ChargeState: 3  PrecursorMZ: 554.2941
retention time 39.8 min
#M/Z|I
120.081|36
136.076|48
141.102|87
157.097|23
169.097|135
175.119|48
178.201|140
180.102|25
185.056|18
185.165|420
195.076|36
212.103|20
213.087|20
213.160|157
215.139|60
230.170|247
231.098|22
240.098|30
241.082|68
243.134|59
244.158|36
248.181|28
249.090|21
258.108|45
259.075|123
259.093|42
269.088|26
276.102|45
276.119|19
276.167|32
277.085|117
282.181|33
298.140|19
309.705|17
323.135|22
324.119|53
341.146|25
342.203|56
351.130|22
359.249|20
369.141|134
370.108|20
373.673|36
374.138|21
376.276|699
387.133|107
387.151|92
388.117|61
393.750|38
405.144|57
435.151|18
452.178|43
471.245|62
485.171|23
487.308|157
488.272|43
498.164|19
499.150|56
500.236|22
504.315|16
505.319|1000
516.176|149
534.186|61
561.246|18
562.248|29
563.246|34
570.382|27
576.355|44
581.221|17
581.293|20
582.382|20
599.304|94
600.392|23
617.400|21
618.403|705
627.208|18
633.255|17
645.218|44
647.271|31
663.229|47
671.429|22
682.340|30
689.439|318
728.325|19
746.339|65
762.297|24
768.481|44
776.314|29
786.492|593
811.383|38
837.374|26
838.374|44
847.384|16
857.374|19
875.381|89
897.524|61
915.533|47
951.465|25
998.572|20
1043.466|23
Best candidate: VIEEQM[Oxidation]EPALEK[TMT6plex]
Estimated confidence: almost certain, 99%
PTMs: oxidation on M6 and a TMT 6/10/11-plex tag on K12; Elemental formula: C69[13C]4H122N15[15N]O25S; Monoisotopic mass: 1659.8592 Da; Intensity explained: 80%; Cleavages seen: 10 of 11; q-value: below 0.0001; Protein match: Leucine-rich PPR motif-containing protein, mitochondrial (Lrpprc, Q6PB66); Location: 1223-1234; Precursor neutral mass: 1659.860 Da
Interpreted peaks: 376.276 y1 +K[TMT6plex], 505.319 y2 +E, 618.403 y3 +L, 309.705 y3++, 689.439 y4 +A, 786.492 y5 +P, 393.750 y5++, 915.533 y6 +E, 213.160 b2 +VI, 342.203 b3 +E, 471.245 b4 +E, 599.304 b5 +Q, 746.339 b6 +M[Oxidation], 875.381 b7 +E, 1043.466 b9 +PA, 359.249 y1-NH3, 487.308 y2-H2O, 244.158 y2-H2O++, 600.392 y3-H2O, 671.429 y4-H2O, 768.481 y5-H2O, 897.524 y6-H2O, 998.572 y7-CH4SO, 581.293 b5-H2O, 682.340 b6-CH4SO, 728.325 b6-H2O, 811.383 b7-CH4SO, 857.374 b7-H2O, 185.165 a2, 847.384 a7, 141.102 internal PA-CO, 169.097 internal PA, 215.139 internal IE-CO, 231.098 internal EE-CO, 240.098 internal EQ-H2O, 241.082 internal EE-H2O, 243.134 internal IE, 249.090 internal M[Oxidation]E-CO, 258.108 internal EQ, 259.075 internal M[Oxidation]E-H2O, 259.093 internal EE, 276.102 internal QM[Oxidation], 277.085 internal M[Oxidation]E, 282.181 internal PAL, 298.140 internal EPA, 369.141 internal EEQ-H2O, 374.138 internal M[Oxidation]EP, 387.133 internal EQM[Oxidation]-H2O, 387.151 internal EEQ, 405.144 internal EQM[Oxidation], 500.236 internal IEEQ, 534.186 internal EEQM[Oxidation], 230.170 intact tag

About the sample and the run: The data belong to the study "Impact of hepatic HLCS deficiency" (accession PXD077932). In terms of species, the sample is from Mus musculus. Experimental condition: run type: fraction series; material: liver; genotype: Hlcs floxed; time: 24 h fasted; tmt mix: eGFP-injected control and iCre-injected Hlcs liver knockout; fraction: 3. Peptides were generated by digestion with trypsin. Precursors were fragmented using HCD; instrument: Orbitrap Fusion Lumos.